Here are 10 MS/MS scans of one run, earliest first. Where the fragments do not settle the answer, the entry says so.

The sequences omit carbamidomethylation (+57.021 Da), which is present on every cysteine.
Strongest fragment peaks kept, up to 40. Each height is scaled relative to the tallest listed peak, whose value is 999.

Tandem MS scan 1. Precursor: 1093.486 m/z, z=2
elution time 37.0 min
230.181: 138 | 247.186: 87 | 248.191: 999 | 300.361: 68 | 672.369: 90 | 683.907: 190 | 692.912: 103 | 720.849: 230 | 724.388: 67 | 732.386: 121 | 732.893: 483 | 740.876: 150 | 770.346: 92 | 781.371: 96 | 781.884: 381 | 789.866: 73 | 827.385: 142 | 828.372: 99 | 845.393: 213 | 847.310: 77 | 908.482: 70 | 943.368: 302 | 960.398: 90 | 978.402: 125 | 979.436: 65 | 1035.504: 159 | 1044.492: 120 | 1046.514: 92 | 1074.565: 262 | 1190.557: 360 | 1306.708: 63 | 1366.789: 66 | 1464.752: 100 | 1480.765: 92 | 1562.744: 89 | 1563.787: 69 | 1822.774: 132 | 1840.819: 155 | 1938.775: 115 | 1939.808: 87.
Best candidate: MSQCTSSTIPSSS(ph)QEK(+4)DPK(+4)
Assignment confidence: 45%
Runners-up: MSQCTSSTIPSS(ph)SQEK(+4)DPK(+4) (30%); MSQCTSSTIPS(ph)SSQEK(+4)DPK(+4) (10%)
Fragment ions for the leading candidate:
248.191 → y_2
1190.557 → y_10
789.866 → y_14 2+
1938.775 → b_17
230.181 → y_2-H2O
908.482 → y_8-H3PO4
1306.708 → y_12-H3PO4
1480.765 → y_14-H3PO4
740.876 → y_14-H3PO4 2+
781.371 → y_14-NH3 2+
1822.774 → y_16-NH3
978.402 → b_9-H2O
1840.819 → b_17-H3PO4
1044.492 → parent-H3PO4 2+

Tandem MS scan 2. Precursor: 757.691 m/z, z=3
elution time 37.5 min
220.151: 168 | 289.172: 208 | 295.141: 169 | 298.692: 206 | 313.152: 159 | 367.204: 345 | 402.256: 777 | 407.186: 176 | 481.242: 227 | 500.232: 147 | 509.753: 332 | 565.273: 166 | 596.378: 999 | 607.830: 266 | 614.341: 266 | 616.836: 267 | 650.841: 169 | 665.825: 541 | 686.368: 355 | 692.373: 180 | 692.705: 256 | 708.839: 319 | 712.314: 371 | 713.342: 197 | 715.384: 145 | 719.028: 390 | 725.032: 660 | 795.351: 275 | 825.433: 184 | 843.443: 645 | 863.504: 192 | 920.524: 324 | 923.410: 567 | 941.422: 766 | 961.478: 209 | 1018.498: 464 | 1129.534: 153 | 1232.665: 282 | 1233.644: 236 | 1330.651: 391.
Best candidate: R(+6)GS(ph)LPDTQPSQGPST(ph)PK(+4)GER(+6)
Assignment confidence: 90%
Runners-up: R(+6)GS(ph)LPDTQPSQGPS(ph)TPK(+4)GER(+6) (10%)
Fragment ions for the leading candidate:
367.204 → y_3
596.378 → y_5
298.692 → y_5 2+
961.478 → y_8
481.242 → y_8 2+
1018.498 → y_9
509.753 → y_9 2+
1330.651 → y_12
665.825 → y_12 2+
220.151 → b_2
500.232 → b_4
712.314 → b_6
407.186 → b_7 2+
941.422 → b_8
863.504 → y_8-H3PO4
920.524 → y_9-H3PO4
1129.534 → y_10-NH3
565.273 → y_10-NH3 2+
1232.665 → y_12-H3PO4
616.836 → y_12-H3PO4 2+
289.172 → b_3-H3PO4
402.256 → b_4-H3PO4
614.341 → b_6-H3PO4
715.384 → b_7-H3PO4
795.351 → b_7-H2O
843.443 → b_8-H3PO4
923.410 → b_8-H2O
725.032 → parent-H3PO4 3+
295.141 → int. QPS-H2O
313.152 → int. QPS

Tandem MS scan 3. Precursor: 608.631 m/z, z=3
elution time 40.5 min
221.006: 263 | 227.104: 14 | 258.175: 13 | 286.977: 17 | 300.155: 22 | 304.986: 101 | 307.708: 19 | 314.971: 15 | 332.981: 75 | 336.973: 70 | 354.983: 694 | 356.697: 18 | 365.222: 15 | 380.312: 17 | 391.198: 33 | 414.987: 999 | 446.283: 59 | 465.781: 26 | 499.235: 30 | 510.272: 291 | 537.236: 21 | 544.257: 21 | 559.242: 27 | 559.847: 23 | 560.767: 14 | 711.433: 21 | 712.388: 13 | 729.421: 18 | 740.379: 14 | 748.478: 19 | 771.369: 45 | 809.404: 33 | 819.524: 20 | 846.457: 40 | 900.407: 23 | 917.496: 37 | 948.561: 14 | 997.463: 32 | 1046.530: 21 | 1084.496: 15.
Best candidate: SR(+6)LT(ph)PVSPESSSTEEK(+4)
Assignment confidence: 55%
Runners-up: S(ph)R(+6)LTPVSPESSSTEEK(+4) (35%)
Fragment ions for the leading candidate:
510.272 → y_4
771.369 → y_7
900.407 → y_8
997.463 → y_9
499.235 → y_9 2+
1084.496 → y_10
544.257 → b_4
740.379 → b_6
446.283 → b_4-H3PO4
809.404 → b_7-H2O
365.222 → b_7-H3PO4 2+
712.388 → a_6

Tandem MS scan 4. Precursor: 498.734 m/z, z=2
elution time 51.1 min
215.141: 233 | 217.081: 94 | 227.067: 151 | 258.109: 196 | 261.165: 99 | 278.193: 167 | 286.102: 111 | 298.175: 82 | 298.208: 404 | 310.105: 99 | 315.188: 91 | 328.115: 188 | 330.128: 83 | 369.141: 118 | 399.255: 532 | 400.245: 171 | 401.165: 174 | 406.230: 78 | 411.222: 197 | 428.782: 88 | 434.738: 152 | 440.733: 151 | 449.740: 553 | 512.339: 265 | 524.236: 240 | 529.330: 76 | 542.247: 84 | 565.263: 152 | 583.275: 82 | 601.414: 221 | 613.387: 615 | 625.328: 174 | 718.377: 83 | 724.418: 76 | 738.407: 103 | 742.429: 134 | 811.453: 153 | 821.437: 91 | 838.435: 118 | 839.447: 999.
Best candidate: SS(ph)ETLTFK(+4)
Assignment confidence: 85%
Runners-up: S(ph)SETLTFK(+4) (10%)
Fragment ions for the leading candidate:
298.208 → y_2
399.255 → y_3
512.339 → y_4
613.387 → y_5
742.429 → y_6
724.418 → y_6-H2O
811.453 → y_7-H3PO4
406.230 → y_7-H3PO4 2+
286.102 → b_3-H3PO4

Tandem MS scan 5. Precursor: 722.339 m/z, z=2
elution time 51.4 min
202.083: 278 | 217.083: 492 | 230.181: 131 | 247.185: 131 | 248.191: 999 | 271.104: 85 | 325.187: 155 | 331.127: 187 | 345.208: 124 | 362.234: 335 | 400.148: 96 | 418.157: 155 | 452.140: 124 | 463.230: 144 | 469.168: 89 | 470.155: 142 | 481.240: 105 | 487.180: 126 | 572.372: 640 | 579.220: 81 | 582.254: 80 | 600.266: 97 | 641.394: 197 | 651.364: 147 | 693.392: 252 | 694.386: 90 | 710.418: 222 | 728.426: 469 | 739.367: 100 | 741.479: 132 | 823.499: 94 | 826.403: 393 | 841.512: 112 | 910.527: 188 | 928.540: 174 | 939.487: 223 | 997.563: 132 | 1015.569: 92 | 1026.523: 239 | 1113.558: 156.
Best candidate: TDNSSLSS(ph)PLNPK(+4)
Assignment confidence: 99%
Runners-up: none close
Fragment ions:
248.191 → y_2
362.234 → y_3
572.372 → y_5
739.367 → y_6
826.403 → y_7
939.487 → y_8
1026.523 → y_9
1113.558 → y_10
217.083 → b_2
331.127 → b_3
418.157 → b_4
230.181 → y_2-H2O
345.208 → y_3-NH3
641.394 → y_6-H3PO4
728.426 → y_7-H3PO4
841.512 → y_8-H3PO4
928.540 → y_9-H3PO4
1015.569 → y_10-H3PO4
400.148 → b_4-H2O
487.180 → b_5-H2O
600.266 → b_6-H2O
202.083 → int. NS
325.187 → int. PLN

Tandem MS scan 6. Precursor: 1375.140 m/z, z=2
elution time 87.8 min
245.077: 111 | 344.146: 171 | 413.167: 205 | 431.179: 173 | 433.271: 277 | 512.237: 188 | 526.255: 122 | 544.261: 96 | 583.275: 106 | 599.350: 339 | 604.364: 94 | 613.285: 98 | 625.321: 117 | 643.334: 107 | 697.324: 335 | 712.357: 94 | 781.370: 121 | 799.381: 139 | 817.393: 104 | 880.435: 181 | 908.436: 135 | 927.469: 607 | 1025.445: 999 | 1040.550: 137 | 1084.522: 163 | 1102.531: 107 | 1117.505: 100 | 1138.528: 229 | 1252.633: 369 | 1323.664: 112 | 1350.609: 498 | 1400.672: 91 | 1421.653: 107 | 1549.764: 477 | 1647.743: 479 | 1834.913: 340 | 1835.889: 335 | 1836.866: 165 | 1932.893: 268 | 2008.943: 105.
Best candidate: LSVDEVSSPSTPEAPDIPACPS(ph)PGQK(+4)
Assignment confidence: 90%
Runners-up: none close
Fragment ions:
433.271 → y_4
697.324 → y_6
1025.445 → y_9
1138.528 → y_10
1350.609 → y_12
1421.653 → y_13
1647.743 → y_15
1932.893 → y_18
544.261 → b_5
643.334 → b_6
817.393 → b_8
1102.531 → b_11
599.350 → y_6-H3PO4
927.469 → y_9-H3PO4
1040.550 → y_10-H3PO4
1252.633 → y_12-H3PO4
1323.664 → y_13-H3PO4
1549.764 → y_15-H3PO4
1834.913 → y_18-H3PO4
2008.943 → y_20-H3PO4
526.255 → b_5-H2O
625.321 → b_6-H2O
712.357 → b_7-H2O
799.381 → b_8-H2O
1084.522 → b_11-H2O
245.077 → int. DE
344.146 → int. VDE
413.167 → int. EAPD
431.179 → int. SVDE
512.237 → int. PSTPE
583.275 → int. PSTPEA

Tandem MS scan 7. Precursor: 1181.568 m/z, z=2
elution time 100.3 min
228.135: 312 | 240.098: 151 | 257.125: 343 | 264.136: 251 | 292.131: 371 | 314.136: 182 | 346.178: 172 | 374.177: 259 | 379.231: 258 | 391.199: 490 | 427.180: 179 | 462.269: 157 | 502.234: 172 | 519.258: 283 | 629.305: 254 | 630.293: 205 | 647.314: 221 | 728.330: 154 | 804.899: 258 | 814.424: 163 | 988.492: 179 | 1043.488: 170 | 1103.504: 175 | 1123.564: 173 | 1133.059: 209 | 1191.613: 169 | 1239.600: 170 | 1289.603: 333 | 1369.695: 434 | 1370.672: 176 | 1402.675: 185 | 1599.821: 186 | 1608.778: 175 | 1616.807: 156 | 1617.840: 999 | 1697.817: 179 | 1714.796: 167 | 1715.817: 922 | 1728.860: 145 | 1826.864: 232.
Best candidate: QYVQQPTDLSVDSVELT(ph)PMK(+4)
Assignment confidence: 98%
Runners-up: none close
Fragment ions:
379.231 → y_3
1103.504 → y_9
1289.603 → y_11
1715.817 → y_15
292.131 → b_2
391.199 → b_3
519.258 → b_4
647.314 → b_5
462.269 → y_4-H3PO4
1617.840 → y_15-H3PO4
1697.817 → y_15-H2O
1826.864 → y_16-NH3
502.234 → b_4-NH3
629.305 → b_5-H2O
630.293 → b_5-NH3
264.136 → a_2
228.135 → int. VQ
257.125 → int. QQ
314.136 → int. PTD

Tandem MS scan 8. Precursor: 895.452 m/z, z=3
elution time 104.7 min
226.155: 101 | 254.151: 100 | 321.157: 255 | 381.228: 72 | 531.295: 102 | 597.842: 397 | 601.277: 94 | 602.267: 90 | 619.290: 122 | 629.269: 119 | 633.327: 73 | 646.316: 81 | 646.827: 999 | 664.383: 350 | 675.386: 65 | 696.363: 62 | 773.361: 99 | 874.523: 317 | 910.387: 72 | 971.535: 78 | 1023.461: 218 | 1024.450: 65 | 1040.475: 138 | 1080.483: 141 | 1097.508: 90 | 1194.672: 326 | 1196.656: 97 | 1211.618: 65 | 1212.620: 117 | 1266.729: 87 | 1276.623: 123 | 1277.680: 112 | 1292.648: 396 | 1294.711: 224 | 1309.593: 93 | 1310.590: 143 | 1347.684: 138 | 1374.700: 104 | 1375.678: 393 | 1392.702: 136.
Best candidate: QDSR(+6)GS(ph)PLLGPVVPGPS(ph)PIPSVTEK(+4)
Assignment confidence: 75%
Runners-up: QDS(ph)R(+6)GSPLLGPVVPGPS(ph)PIPSVTEK(+4) (15%)
Fragment ions for the leading candidate:
381.228 → y_3
664.383 → y_6
874.523 → y_8
1292.648 → y_12
646.827 → y_12 2+
696.363 → y_13 2+
1097.508 → b_10
1392.702 → b_13
1194.672 → y_12-H3PO4
597.842 → y_12-H3PO4 2+
1212.620 → y_23-NH3 2+
619.290 → b_6-H3PO4
910.387 → b_8-NH3
1023.461 → b_9-NH3
1080.483 → b_10-NH3
1294.711 → b_13-H3PO4
1374.700 → b_13-H2O
1375.678 → b_13-NH3
254.151 → int. GPV
629.269 → int. PGPS(ph)PI

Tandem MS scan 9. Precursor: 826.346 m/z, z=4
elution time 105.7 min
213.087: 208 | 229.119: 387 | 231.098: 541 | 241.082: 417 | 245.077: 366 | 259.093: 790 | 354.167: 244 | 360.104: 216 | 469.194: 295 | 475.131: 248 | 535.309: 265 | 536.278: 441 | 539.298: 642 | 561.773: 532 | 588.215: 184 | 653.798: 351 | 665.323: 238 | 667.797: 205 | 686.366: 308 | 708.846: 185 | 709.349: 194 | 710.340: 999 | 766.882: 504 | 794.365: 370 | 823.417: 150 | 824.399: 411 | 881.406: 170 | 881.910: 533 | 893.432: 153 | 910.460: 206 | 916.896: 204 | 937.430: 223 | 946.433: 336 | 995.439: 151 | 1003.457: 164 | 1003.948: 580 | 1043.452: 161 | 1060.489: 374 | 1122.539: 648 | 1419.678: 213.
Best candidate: YQDEVFGGFVTEPQEES(ph)EEEVEEPEER(+6)
Assignment confidence: 55%
Runners-up: none close
Fragment ions:
536.278 → y_4
665.323 → y_5
794.365 → y_6
893.432 → y_7
1043.452 → b_9
916.896 → y_15-H3PO4 2+

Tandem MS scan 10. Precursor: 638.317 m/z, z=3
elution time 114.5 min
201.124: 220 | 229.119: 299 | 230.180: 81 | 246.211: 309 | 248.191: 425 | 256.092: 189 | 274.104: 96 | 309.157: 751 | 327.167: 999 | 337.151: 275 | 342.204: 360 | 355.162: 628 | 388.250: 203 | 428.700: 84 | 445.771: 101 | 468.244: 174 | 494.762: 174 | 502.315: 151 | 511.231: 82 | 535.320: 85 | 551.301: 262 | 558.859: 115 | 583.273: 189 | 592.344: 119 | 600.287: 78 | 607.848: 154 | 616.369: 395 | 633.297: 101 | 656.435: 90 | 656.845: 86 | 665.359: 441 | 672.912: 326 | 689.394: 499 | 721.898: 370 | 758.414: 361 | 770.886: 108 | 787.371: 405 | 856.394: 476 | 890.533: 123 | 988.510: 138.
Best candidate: EGSVLDILK(+4)S(ph)PGFAS(ph)PK(+4)
Assignment confidence: 99%
Runners-up: none close
Fragment ions:
248.191 → y_2
633.297 → y_5
787.371 → y_7
600.287 → y_10 2+
770.886 → y_13 2+
274.104 → b_3
230.180 → y_2-H2O
388.250 → y_4-H3PO4
535.320 → y_5-H3PO4
592.344 → y_6-H3PO4
337.151 → y_6-NH3 2+
689.394 → y_7-H3PO4
856.394 → y_8-H3PO4
428.700 → y_8-H3PO4 2+
988.510 → y_9-H3PO4
494.762 → y_9-H3PO4 2+
551.301 → y_10-H3PO4 2+
607.848 → y_11-H3PO4 2+
721.898 → y_13-H3PO4 2+
256.092 → b_3-H2O
355.162 → b_4-H2O
468.244 → b_5-H2O
583.273 → b_6-H2O
201.124 → int. LD-CO
229.119 → int. LD
246.211 → int. LK(+4)
342.204 → int. LDI

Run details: Biological source: Homo sapiens. The study asks why CD22BBz CAR T-cells respond poorly to antigen-low leukemia, using SILAC phosphoproteomics. CD22BBz CAR Jurkat cells were co-incubated for 15 minutes with NALM6 cells expressing wild-type or low CD22. Heavy and light CAR-Jurkat cells were mixed per replicate, with label-flip in two of four replicates. Sample details: strain: Jurkat (CD22BBz CAR clone) co-incubated with NALM6; material: cells; time: 15 min co-incubation; extract: phosphopeptides (TiO2 and Fe-NTA enrichment); fraction: high pH fraction 11. Proteolysis was carried out with trypsin. Instrument: Q Exactive HF-X; fragmentation: HCD.